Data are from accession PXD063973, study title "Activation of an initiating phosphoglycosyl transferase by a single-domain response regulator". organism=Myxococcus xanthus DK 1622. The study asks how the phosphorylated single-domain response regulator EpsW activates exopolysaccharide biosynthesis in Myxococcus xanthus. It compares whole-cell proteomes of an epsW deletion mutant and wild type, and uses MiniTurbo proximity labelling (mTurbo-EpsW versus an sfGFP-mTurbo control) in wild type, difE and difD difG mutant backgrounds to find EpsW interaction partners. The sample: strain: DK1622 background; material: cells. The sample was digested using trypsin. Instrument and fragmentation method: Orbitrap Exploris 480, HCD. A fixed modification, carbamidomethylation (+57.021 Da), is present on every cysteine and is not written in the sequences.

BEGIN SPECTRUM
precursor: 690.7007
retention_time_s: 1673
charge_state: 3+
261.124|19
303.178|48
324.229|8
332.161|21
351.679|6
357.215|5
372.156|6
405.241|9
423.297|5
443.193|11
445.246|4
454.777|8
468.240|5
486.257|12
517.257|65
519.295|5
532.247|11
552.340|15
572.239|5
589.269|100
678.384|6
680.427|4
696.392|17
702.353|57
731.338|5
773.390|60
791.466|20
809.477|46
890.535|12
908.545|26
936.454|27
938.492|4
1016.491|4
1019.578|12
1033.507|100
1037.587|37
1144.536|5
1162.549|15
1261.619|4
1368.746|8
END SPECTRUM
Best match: EKVEPLLVEPYALGNDQR
P(correct): 99%
Modified residues: none; Chemical formula: C92H148N24O30; Monoisotopic mass: 2069.0793 Da; Intensity explained: 95%; Backbone bonds with an ion: 12 of 17; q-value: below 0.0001; Precursor neutral mass: 2069.080 Da; Order not fixed by the main ion series: E1-V3, P5-L6, N15-D16, Q17-R18
Ion assignments: {"int. PY": 261.124, "y_2": 303.178, "int. PLL": 324.229, "int. PYA": 332.161, "y_6²⁺": 351.679, "b_3": 357.215, "b_7²⁺": 405.241, "int. PLLV": 423.297, "int. PYAL": 445.246, "b_8²⁺": 454.777, "b_4": 486.257, "y_9²⁺": 517.257, "b_9²⁺": 519.295, "y_4": 532.247, "int. PLLVE": 552.340, "y_5-NH3": 572.239, "y_5": 589.269, "b_6-H2O": 678.384, "b_6": 696.392, "y_6": 702.353, "y_7": 773.390, "b_7-H2O": 791.466, "b_7": 809.477, "b_8-H2O": 890.535, "b_8": 908.545, "y_8": 936.454, "b_9-H2O": 1019.578, "y_9": 1033.507, "b_9": 1037.587, "y_10-H2O": 1144.536, "y_10": 1162.549, "y_11": 1261.619, "b_12": 1368.746}